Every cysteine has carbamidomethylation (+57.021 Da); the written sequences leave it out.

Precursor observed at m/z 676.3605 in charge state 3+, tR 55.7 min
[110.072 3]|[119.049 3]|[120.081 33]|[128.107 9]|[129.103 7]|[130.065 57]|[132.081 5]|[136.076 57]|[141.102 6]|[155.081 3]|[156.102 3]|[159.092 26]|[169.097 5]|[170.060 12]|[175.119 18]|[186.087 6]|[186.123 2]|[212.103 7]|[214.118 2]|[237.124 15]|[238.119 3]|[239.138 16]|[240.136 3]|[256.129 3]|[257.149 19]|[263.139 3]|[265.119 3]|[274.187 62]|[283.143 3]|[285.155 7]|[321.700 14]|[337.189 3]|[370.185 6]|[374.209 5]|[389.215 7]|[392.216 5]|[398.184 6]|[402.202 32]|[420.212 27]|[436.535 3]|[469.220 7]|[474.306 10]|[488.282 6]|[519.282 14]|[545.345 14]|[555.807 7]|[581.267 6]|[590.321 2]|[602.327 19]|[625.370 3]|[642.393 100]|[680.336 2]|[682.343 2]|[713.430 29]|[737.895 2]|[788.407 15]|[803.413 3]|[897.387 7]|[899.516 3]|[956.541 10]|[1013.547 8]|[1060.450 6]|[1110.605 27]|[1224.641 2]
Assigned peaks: 175.119 -> y1, 474.306 -> y4, 545.345 -> y5, 642.393 -> y6, 321.700 -> y6++, 713.430 -> y7, 899.516 -> y8, 956.541 -> y9, 1013.547 -> y10, 1110.605 -> y11, 555.807 -> y11++, 1224.641 -> y12, 156.102 -> b1, 257.149 -> b2, 420.212 -> b3, 519.282 -> b4, 590.321 -> b5, 625.370 -> y6-NH3, 239.138 -> b2-H2O, 402.202 -> b3-H2O, 128.107 -> a1, 392.216 -> a3, 141.102 -> internal-AP-CO, 155.081 -> internal-PG, 169.097 -> internal-AP, 186.087 -> internal-AN, 186.123 -> internal-NV-CO, 212.103 -> internal-NP, 214.118 -> internal-NV, 237.124 -> internal-TY-CO, 238.119 -> internal-PAS-H2O, 240.136 -> internal-APA, 256.129 -> internal-PAS, 263.139 -> internal-YV, 265.119 -> internal-TY, 285.155 -> internal-VAN, 398.184 -> internal-PGGW, 469.220 -> internal-PGGWA, 136.076 -> Y immonium, 159.092 -> W immonium
Proposed peptide: (ac)-ITYVANVNPGGWAPASVLR (confident)
PTMs: acetylation on the N-terminus
Precursor error: -1.9 ppm
Share of listed intensity explained: 66%
Cleavages seen: 15 of 18
From protein: Ceramide transfer protein (CERT1, Q9Y5P4)
Taxon: Homo sapiens

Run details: The sample was prepared from Homo sapiens. The proteins underwent trypsin digestion. These are HCD spectra.